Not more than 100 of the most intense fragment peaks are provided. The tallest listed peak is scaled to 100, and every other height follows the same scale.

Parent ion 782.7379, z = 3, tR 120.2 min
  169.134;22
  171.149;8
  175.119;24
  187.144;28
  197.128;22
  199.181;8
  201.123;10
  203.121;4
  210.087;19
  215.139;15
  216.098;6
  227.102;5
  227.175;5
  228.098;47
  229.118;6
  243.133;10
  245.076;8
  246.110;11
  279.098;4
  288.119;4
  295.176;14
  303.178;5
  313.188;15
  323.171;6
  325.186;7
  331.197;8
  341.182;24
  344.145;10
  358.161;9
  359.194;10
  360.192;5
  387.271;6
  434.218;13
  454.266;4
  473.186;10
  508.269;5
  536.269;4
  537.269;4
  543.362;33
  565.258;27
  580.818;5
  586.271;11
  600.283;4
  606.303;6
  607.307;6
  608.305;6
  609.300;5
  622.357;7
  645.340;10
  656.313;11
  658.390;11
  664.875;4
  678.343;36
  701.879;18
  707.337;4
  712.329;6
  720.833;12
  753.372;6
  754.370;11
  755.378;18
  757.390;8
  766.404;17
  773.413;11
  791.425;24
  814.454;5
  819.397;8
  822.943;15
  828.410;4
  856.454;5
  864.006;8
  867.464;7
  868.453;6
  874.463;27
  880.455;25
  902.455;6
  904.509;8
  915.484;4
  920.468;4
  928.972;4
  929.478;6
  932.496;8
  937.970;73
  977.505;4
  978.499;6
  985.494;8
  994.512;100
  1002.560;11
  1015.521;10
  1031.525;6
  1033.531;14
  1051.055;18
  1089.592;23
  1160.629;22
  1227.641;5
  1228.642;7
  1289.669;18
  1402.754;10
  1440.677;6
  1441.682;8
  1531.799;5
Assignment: GSTILDDLELEASKTDDGVVIR (very high)
Intensity explained: 60%
Backbone bonds with an ion: 17 of 21
Identified fragments: y1 = 175.119, int(TI-CO) = 187.144, int(TI-H2O) = 197.128, int(IL-CO) = 199.181, int(LD-CO) = 201.123, int(TI) = 215.139, int(IL) = 227.175, b3-H2O = 228.098, int(LD) = 229.118, int(LE) = 243.133, b3 = 246.110, int(EAS) = 288.119, a4 = 331.197, b4-H2O = 341.182, int(LDD) = 344.145, int(DLE) = 358.161, b4 = 359.194, y3 = 387.271, b5-H2O = 454.266, int(DDLE) = 473.186, y5 = 543.362, y11++ = 580.818, y12++ = 645.340, y6 = 658.390, y13++ = 701.879, y14-H2O++ = 757.390, y14++ = 766.404, y7 = 773.413, y15++ = 822.943, y8-H2O = 856.454, y8 = 874.463, y16++ = 880.455, y17-H2O++ = 928.972, y17-H2O++ isotope = 929.478, y17++ = 937.970, y18++ = 994.512, y9 = 1002.560, y19++ = 1051.055, y10 = 1089.592, y11 = 1160.629, y12 = 1289.669, y13 = 1402.754, y14 = 1531.799

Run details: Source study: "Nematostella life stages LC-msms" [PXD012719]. Material from Nematostella vectensis was analysed. enzyme=trypsin. Note that the data were acquired on Q Exactive with HCD fragmentation.